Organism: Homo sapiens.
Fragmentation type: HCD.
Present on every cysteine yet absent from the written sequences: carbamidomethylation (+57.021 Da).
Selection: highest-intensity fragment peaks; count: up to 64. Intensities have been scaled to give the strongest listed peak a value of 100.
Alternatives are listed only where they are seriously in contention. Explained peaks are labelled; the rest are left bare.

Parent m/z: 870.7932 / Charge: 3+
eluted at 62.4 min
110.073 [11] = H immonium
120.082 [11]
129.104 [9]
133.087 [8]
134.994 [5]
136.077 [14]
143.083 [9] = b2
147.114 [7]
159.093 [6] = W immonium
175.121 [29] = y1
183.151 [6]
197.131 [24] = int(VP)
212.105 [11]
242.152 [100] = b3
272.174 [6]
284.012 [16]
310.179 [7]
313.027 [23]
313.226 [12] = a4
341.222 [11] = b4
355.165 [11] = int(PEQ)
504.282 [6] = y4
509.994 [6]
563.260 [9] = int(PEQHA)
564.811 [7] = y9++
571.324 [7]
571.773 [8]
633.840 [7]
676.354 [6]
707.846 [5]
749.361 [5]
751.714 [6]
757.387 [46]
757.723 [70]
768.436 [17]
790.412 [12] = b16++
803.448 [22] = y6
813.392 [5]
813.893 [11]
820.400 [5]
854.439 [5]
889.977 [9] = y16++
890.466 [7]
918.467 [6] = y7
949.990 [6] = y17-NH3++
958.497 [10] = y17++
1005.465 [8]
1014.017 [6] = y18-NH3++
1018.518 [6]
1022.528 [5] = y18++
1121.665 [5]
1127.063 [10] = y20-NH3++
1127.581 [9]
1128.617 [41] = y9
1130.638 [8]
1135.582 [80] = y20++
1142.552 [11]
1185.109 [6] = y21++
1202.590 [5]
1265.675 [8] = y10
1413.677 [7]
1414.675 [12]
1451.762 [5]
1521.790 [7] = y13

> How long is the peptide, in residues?
Number of residues: 24.

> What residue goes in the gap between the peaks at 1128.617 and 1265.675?
Observed difference: 137.058. Matching residue: histidine (H). Residue mass: 137.059.

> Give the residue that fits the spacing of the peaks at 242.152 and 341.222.
They sit 99.070 apart, and that matches valine (V) (residue mass 99.068).

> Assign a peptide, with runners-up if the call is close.
AAVVPEQHASVAGQHPLDWLLTDR, confident

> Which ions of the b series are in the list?
b2, b3, b4 and b16.